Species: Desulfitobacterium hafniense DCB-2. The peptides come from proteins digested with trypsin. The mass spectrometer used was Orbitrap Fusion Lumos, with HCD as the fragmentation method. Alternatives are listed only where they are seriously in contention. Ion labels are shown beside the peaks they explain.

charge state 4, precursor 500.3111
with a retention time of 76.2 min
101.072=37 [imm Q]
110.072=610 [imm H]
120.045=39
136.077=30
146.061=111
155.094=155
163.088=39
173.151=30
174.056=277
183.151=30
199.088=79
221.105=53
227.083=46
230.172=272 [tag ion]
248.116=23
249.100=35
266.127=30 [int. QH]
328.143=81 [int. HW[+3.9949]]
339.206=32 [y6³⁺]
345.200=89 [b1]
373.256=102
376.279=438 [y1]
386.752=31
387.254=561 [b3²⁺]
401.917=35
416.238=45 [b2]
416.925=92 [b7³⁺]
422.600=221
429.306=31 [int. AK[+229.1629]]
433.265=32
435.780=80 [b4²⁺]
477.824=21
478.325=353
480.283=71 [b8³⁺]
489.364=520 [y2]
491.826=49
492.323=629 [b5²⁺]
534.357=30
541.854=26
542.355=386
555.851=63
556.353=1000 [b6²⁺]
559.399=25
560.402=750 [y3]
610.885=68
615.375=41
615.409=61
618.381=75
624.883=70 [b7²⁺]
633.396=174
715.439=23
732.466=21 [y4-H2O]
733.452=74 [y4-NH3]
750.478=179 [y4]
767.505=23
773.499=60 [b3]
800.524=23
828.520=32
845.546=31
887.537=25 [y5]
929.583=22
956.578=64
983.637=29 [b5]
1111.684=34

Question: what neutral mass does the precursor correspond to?
Taking the proton mass 1.00728 off the m/z and then multiplying by 4 gives 1997.215 Da.

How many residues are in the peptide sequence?
The peptide is 11 residues long.

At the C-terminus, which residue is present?
Lysine [K].

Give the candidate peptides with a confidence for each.
[+229.1629]-DAK[+229.1629]PLQHW[+3.9949]ALK[+229.1629] - highly likely, 90%

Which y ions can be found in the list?
y1, y2, y3, y4, y5 and y6.

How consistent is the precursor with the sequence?
By calculation the m/z is 500.3080, which means an error of +6.1 ppm.